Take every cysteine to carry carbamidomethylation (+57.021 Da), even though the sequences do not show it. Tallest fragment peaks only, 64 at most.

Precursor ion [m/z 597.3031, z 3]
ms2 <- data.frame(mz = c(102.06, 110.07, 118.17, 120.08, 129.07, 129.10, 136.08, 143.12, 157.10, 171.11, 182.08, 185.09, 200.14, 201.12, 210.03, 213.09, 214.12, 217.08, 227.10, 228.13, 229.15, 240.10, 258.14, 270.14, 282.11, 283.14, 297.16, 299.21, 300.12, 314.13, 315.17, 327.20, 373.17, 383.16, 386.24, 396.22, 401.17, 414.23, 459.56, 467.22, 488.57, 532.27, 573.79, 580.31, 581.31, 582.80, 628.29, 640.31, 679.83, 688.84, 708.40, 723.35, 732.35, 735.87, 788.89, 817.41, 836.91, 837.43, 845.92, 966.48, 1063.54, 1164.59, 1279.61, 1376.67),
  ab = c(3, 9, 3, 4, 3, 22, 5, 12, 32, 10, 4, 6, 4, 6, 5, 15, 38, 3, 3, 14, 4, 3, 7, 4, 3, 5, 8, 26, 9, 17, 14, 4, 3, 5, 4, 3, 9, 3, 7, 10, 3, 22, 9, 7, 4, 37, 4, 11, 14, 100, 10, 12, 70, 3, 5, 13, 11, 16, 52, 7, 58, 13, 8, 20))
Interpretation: VGGLSPDTPEEKIREY (99%)
Mods: none
Chemical formula: C78H124N20O28
Monoisotopic mass: 1788.8894 Da
Precursor mass error: -1.1 ppm
Share of listed intensity explained: 89%
From protein: Heterogeneous nuclear ribonucleoprotein D0 (HNRNPD, Q14103)
Organism: Homo sapiens
Stretches of unproven order: R14-E15
Interpreted peaks: imm E at 102.06; a2 at 129.10; imm Y at 136.08; internal GL-CO at 143.12; b2 at 157.10; internal GL at 171.11; y1 at 182.08; internal SP at 185.09; internal LS at 201.12; internal PD at 213.09; b3 at 214.12; internal DT at 217.08; internal PE at 227.10; internal GGL at 228.13; internal EK at 258.14; internal SPD-H2O at 282.11; a4 at 299.21; internal SPD at 300.12; internal PDT at 314.13; internal GGLS at 315.17; b4 at 327.20; a5 at 386.24; b5-H2O at 396.22; internal SPDT at 401.17; b5 at 414.23; y3 at 467.22; y8^2+ at 532.27; y9-H2O^2+ at 573.79; y4 at 580.31; y9^2+ at 582.80; y10^2+ at 640.31; y11-H2O^2+ at 679.83; y11^2+ at 688.84; y5 at 708.40; y12-H2O^2+ at 723.35; y12^2+ at 732.35; y13^2+ at 788.89; y14^2+ at 817.41; y15-H2O^2+ at 836.91; y15^2+ at 845.92; y7 at 966.48; y8 at 1063.54; y9 at 1164.59; y10 at 1279.61; y11 at 1376.67

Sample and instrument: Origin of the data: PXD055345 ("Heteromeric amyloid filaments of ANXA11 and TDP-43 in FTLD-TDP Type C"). organism=Homo sapiens. Recorded for this sample: material: prefrontal cortex, sarkosyl-insoluble filament extract; clinical group: FTLD-TDP type C; extract: sarkosyl-insoluble, chymotrypsin digest; fraction: 1. Digestion was done with chymotrypsin. Peptides were fragmented with HCD and the spectra were recorded on Q Exactive Plus.